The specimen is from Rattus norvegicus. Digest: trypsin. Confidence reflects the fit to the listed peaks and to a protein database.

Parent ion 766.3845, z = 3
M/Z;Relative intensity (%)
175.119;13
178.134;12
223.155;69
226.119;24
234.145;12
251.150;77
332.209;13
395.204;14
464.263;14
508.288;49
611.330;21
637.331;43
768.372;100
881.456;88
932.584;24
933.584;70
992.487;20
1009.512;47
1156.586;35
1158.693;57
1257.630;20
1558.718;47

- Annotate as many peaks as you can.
    768.372 y6
  881.456 y7
  251.150 b2
  223.155 a2
  508.288 y4
  1009.512 y8
  1558.718 y13
  637.331 y5
  1156.586 y9
  611.330 b5
  1257.630 y10
  992.487 y8-NH3
  395.204 y3
  464.263 b4
  332.209 b3-H2O
  175.119 y1

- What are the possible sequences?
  {"HLVNFKDGETFQLMELYGR": "high, 99%"}

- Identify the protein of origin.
  Lipocalin/cytosolic fatty-acid binding domain-containing protein (LOC120102889, A0A8I6A7F8), residues 123 to 141; number of other genes with the same peptide: 1.